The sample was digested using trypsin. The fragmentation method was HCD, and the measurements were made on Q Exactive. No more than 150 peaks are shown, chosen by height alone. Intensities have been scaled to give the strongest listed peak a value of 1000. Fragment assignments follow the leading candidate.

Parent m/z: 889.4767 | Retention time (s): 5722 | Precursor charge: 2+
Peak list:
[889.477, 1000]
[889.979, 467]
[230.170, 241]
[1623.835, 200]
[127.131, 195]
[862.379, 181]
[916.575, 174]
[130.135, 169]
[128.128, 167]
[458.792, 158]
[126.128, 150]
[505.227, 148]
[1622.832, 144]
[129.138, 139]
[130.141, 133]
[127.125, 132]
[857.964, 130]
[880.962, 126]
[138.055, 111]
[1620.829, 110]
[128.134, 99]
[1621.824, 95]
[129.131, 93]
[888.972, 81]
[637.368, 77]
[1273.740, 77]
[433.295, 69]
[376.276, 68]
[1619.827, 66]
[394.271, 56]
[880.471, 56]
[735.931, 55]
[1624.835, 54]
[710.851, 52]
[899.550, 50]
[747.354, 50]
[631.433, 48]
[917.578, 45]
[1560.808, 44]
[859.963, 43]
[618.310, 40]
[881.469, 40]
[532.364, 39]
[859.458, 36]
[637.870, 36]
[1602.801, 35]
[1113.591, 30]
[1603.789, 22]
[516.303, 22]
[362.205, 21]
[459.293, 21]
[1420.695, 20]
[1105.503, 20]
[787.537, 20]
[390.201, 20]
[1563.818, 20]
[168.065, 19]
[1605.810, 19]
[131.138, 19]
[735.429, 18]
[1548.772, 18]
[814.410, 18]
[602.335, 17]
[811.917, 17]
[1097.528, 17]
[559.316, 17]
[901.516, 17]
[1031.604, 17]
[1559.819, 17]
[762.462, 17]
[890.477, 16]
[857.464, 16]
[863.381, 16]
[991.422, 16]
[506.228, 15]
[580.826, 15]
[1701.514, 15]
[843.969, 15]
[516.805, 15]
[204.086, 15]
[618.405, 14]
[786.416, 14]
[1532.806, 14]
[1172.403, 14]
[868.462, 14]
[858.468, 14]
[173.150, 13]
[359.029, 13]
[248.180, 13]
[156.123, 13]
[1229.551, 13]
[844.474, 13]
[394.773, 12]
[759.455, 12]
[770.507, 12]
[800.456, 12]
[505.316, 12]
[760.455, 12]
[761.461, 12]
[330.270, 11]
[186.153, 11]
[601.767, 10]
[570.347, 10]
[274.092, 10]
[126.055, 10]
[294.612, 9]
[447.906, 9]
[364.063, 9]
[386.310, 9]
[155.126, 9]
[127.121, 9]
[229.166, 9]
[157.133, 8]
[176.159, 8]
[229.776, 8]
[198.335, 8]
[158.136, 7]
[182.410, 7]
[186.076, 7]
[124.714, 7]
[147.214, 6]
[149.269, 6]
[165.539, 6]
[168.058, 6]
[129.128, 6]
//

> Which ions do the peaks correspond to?
889.477 p++, 889.979 p++ isotope, 230.170 intact tag, 127.131 tag reporter, 862.379 b5, 916.575 y6, 130.135 tag reporter, 128.128 tag reporter, 458.792 y6++, 126.128 tag reporter, 505.227 b2, 129.138 tag reporter, 130.141 tag reporter, 127.125 tag reporter, 880.962 p-NH3++, 128.134 tag reporter, 129.131 tag reporter, 637.368 y9++, 1273.740 y9, 433.295 y2, 376.276 y1, 394.271 y5++, 880.471 p-H2O++, 899.550 y6-NH3, 747.354 b4, 631.433 y4, 917.578 y6 isotope, 618.310 b3, 881.469 p-NH3++ isotope, 532.364 y3, 637.870 y9++ isotope, 516.303 y7++, 362.205 a1, 459.293 y6++ isotope, 787.537 y5, 390.201 b1, 131.138 tag reporter, 1031.604 y7, 890.477 p++ 2nd isotope, 863.381 b5 isotope, 991.422 b6, 506.228 b2 isotope, 580.826 y8++, 516.805 y7++ isotope, 394.773 y5++ isotope, 770.507 y5-NH3, 127.121 tag reporter, 129.128 tag reporter

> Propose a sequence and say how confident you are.
[TMT6plex]-C[Carbamidomethyl]DLEDERVVGK[TMT6plex] 99%